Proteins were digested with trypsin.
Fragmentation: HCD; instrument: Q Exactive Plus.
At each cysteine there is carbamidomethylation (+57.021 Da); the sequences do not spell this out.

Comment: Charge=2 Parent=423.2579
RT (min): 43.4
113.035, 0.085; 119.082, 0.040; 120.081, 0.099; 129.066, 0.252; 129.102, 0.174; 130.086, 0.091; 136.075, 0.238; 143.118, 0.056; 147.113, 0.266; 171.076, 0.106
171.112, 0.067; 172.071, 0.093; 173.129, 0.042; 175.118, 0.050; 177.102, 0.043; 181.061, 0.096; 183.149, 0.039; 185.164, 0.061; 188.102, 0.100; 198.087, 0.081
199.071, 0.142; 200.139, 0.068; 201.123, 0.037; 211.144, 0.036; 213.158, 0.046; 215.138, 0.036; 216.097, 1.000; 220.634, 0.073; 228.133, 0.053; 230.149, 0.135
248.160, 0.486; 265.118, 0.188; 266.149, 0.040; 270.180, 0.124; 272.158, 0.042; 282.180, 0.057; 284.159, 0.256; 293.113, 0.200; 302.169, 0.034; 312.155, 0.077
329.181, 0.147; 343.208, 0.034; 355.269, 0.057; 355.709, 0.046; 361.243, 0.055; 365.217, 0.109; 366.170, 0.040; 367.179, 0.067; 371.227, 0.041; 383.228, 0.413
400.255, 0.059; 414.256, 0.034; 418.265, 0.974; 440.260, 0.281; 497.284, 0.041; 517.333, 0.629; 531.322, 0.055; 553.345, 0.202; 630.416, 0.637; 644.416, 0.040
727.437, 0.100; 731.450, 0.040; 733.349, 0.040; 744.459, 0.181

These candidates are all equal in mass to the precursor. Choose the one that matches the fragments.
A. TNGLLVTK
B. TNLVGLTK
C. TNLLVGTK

The answer is B. The number of matched b and y ions is 5 for A, 9 for B and 7 for C.

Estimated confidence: high, 99%
Explained peaks: 129.102 y1-18; 130.086 y1-17; 143.118 int GL-28; 147.113 y1; 171.112 int GL; 185.164 int LV-28; 188.102 a2; 198.087 b2-18; 199.071 b2-17; 200.139 int NL-28; 201.123 y4-17^2+; 213.158 int LV; 215.138 int LT; 216.097 b2; 228.133 int NL; 230.149 y2-18; 248.160 y2; 270.180 int LVG; 272.158 int GLT; 312.155 b3-17; 329.181 b3; 361.243 y3; 371.227 int VGLT; 400.255 y4-18; 414.256 precursor-18^2+; 418.265 y4; 517.333 y5; 630.416 y6; 727.437 y7-17; 744.459 y7